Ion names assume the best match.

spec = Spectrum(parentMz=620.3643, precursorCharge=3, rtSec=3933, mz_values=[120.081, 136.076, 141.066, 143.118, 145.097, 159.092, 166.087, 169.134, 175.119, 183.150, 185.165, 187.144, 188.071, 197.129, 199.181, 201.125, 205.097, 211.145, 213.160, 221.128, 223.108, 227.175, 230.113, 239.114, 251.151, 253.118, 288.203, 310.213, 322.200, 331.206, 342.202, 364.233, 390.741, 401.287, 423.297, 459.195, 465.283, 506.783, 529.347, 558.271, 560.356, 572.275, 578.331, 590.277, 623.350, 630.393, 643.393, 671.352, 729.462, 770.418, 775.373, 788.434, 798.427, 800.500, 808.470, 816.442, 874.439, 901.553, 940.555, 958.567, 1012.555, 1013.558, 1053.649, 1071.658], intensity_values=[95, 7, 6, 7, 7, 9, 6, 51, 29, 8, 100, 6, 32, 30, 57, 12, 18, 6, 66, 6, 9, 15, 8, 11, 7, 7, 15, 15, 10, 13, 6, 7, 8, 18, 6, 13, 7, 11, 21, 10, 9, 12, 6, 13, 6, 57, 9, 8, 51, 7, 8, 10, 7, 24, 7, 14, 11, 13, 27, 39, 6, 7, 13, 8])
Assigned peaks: 175.12 is y1, 288.20 is y2, 401.29 is y3, 529.35 is y4, 630.39 is y5, 729.46 is y6, 800.50 is y7, 901.55 is y8, 958.57 is y9, 1071.66 is y10, 213.16 is b2, 788.43 is b9, 940.56 is y9-H2O, 1053.65 is y10-H2O, 465.28 is b6-H2O, 623.35 is b8-H2O, 770.42 is b9-H2O, 185.17 is a2, 199.18 is internal LL-CO, 201.13 is internal VT, 205.10 is internal GF, 227.18 is internal LL, 230.11 is internal TQ, 120.08 is immonium F
Rank 1: VLVGGGTGFIGTAVTQLLR, 0.99
Modified residues: none
Calculated monoisotopic mass: 1858.0676 Da
Cleavages seen: 11 of 18
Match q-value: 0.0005
Protein's organism: Mus musculus
Stretches of unproven order: V1-L2, V3-F9

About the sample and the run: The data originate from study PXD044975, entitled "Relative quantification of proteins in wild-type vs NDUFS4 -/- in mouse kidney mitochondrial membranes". Source species: Mus musculus. Conditions of this sample: material: kidney mitochondrial membranes; genotype: Ndufs4 knockout (-/-); health: Leigh syndrome model; time: age 4-5 weeks. The proteins were cleaved with trypsin. For these measurements the instrument was Q Exactive HF and fragmentation was done by HCD.